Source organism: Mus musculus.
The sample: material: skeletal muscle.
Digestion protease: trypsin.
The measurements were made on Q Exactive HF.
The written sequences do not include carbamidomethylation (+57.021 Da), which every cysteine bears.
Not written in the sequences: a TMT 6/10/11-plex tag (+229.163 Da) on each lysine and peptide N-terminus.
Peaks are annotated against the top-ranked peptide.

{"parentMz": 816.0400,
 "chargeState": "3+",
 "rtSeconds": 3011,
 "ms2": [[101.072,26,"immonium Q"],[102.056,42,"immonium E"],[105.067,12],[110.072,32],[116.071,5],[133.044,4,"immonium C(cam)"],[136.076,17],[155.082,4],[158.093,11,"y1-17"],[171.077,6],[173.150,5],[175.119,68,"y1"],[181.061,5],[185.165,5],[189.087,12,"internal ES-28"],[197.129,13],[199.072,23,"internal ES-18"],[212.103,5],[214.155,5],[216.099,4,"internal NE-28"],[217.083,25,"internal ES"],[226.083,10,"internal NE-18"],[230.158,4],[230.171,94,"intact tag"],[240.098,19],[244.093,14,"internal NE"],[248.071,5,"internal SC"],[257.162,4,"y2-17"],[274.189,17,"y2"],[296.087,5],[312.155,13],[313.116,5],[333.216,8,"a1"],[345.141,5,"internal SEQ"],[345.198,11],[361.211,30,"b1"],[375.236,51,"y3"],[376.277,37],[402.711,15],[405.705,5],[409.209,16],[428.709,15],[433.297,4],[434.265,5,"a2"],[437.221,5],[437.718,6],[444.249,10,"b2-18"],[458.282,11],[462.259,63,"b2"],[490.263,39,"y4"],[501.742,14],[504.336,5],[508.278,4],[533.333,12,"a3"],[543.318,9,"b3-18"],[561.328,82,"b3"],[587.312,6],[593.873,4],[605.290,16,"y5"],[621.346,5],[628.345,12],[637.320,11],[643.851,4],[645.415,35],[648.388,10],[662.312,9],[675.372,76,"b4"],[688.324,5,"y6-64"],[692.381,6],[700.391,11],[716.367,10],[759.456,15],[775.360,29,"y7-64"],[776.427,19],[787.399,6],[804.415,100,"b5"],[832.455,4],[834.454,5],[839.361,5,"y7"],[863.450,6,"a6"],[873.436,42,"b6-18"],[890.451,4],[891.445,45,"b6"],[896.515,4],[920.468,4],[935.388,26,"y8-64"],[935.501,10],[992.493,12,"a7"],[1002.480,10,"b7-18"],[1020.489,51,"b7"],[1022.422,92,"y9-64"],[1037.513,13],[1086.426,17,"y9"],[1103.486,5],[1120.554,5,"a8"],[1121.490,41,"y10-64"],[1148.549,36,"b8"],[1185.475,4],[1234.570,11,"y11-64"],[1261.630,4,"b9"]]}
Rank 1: MTVNESEQLVSCSM[Oxidation]DDTVR
Assignment confidence: good
Mods: oxidation on M14
Theoretical neutral mass: 2445.1025 Da
Explained intensity: 71%
Bonds covered: 16 of 18
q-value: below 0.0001
Source protein: WD repeat-containing protein 1 (Wdr1, O88342)
Measured neutral mass: 2445.098 Da